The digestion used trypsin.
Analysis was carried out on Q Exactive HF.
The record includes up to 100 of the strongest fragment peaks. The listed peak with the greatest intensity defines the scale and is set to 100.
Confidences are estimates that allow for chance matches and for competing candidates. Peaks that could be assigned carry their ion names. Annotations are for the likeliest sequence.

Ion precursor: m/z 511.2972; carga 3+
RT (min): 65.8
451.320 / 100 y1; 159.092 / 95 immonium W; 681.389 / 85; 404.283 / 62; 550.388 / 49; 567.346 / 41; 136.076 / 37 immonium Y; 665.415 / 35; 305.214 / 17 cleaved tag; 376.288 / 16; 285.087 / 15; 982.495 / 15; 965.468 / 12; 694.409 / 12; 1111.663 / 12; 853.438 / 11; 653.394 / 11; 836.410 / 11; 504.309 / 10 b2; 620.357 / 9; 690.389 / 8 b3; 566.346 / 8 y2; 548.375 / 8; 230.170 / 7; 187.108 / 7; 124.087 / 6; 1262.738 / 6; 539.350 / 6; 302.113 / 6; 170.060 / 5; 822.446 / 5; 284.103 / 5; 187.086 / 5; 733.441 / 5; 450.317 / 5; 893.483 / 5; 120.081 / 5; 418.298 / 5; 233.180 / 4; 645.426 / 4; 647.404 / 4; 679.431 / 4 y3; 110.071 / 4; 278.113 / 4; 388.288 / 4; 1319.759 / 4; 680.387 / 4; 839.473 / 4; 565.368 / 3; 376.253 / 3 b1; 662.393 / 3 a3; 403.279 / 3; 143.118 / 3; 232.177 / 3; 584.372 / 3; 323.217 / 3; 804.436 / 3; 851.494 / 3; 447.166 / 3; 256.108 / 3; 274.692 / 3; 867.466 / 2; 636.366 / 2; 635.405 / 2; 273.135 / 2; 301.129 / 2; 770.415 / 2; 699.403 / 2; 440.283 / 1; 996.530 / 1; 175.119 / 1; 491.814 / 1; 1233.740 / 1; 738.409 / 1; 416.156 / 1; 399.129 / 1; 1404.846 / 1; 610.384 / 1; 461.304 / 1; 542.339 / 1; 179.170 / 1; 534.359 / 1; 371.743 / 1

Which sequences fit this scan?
{"[+304.2071]-AQWYLDK[+304.2071]": "95%"}

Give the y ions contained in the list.
y1, y2 and y3.

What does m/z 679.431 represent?
What appears at m/z 679.431 is y3, namely the last 3 residues (LDK), charge 1+.

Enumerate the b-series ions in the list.
b1, b2 and b3.

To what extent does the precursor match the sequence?
The calculated value is m/z 511.2970, and the resulting error is +0.4 ppm.